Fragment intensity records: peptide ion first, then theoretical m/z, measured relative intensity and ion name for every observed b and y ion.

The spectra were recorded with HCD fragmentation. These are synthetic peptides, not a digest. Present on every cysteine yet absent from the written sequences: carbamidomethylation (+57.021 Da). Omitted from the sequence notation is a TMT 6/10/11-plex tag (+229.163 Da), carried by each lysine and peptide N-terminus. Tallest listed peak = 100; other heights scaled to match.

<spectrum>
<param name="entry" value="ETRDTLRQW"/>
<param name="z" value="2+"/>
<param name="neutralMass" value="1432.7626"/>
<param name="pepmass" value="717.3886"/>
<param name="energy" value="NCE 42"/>
<mz>205.0972 333.1557 359.2128 366.1979 416.7217 460.2605 489.2568 538.2858 551.3143 602.3409 615.3436 703.3886 731.3885 818.4155 832.4362 945.5203 1075.5643</mz>
<int>28 19 70 19 10 32 16 39 72 38 29 100 46 32 16 41 23</int>
<ion>"y1" "y2" "b1" "b4++" "b5++" "b2" "y3" "y8++" "b7++" "y4" "b8++" "y5" "b4" "y6" "b5" "b6" "y8"</ion>
</spectrum>

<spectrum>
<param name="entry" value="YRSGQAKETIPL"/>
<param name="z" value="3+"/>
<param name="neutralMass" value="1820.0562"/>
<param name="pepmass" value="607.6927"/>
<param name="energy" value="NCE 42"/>
<mz>229.1547 275.1710 318.6870 342.2387 347.1977 393.2336 411.2270 549.3347 625.3745 689.8958 693.3881 740.4196 796.9617 821.4467 892.4838</mz>
<int>100 3 1 1 2 4 2 4 7 32 3 25 3 2 4</int>
<ion>"y2" "b2++" "b3++" "y3" "b4++" "b1" "b5++" "b2" "b7++" "b8++" "b4" "b9++" "b10++" "b5" "b6"</ion>
</spectrum>

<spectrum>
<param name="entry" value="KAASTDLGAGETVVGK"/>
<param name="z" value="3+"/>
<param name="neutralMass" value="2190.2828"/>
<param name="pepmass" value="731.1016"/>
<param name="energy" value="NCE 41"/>
<mz>294.2177 329.7362 365.2548 376.2757 408.7708 433.2972 459.2946 516.8081 532.3656 573.3502 580.3478 587.4281 601.8609 631.4340 637.3795 658.4652 665.8902 729.5023 730.4115 732.4817 780.9353 816.5344 861.5243 917.5820 918.5458 989.5829 1032.6090 1046.6044 1145.6930 1159.6884 1202.7145 1273.7516 1274.7153 1330.7731</mz>
<int>3 4 6 11 6 45 4 100 39 15 1 7 37 12 14 3 13 3 9 10 2 3 2 2 6 2 14 4 2 1 4 2 1 1</int>
<ion>"b1++" "b2++" "b3++" "y1" "b4++" "y2" "b5++" "b6++" "y3" "b7++" "y10++" "b1" "b8++" "y4" "b9++" "b2" "b10++" "b3" "b11++" "y5" "b12++" "b4" "y6" "b5" "y7" "y8" "b6" "y9" "b7" "y10" "b8" "b9" "y11" "b10"</ion>
</spectrum>

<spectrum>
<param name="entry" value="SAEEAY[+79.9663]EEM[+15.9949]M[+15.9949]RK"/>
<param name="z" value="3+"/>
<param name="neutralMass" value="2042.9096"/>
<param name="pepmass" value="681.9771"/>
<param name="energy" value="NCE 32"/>
<mz>266.6920 317.2022 340.2097 376.2757 388.2393 413.7274 478.2487 517.2819 542.7701 646.3245 699.8035 717.3616 960.3913 1089.4340 1218.4764</mz>
<int>41 67 35 91 45 50 44 62 10 100 19 81 37 47 35</int>
<ion>"y2++" "b1" "y3++" "y1" "b2" "y4++" "y5++" "b3" "y6++" "b4" "y8++" "b5" "b6" "b7" "b8"</ion>
</spectrum>